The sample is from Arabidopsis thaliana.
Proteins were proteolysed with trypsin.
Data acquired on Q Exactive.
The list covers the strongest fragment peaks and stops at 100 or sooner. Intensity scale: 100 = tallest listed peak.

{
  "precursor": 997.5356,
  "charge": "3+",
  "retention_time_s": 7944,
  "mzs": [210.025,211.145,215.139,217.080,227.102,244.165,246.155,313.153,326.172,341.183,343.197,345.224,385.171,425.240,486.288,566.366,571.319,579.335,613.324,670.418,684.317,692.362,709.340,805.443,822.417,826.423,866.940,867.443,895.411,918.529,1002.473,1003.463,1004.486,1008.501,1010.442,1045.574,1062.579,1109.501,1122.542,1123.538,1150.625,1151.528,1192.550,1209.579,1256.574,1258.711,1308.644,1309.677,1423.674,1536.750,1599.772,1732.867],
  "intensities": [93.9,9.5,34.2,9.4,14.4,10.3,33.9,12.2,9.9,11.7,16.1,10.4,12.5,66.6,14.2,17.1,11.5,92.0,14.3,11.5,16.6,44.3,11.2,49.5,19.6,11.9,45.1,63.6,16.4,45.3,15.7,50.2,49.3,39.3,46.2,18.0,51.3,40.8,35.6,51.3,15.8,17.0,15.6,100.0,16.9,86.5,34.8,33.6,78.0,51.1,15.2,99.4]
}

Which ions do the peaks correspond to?
246.155  y2 +AR
345.224  y3 +V
579.335  y5 +PH
822.417  y7 +NE
1008.501  y8 +W
1122.542  y9 +N
1209.579  y10 +S
1308.644  y11 +V
1423.674  y12 +D
1536.750  y13 +I
1732.867  y15 +PV
866.940  y15^2+
692.362  b6
805.443  b7 +L
918.529  b8 +L
1062.579  b10 +GS
1258.711  b12 +PV
1192.550  y10-NH3
571.319  b11-H2O^2+
227.102  internal-EP
341.183  internal-GSPV
425.240  internal-PVID
867.443  y15^2+ M+1

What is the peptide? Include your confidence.
FTSDKILLGSPVPVIDVSNWNEPHVAR
ID confidence: fairly confident

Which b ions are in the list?
b6, b7, b8, b10 and b12.

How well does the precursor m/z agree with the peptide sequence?
We calculate m/z 997.5293, so the error is +6.3 ppm.

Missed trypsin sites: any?
1 in total, after K5.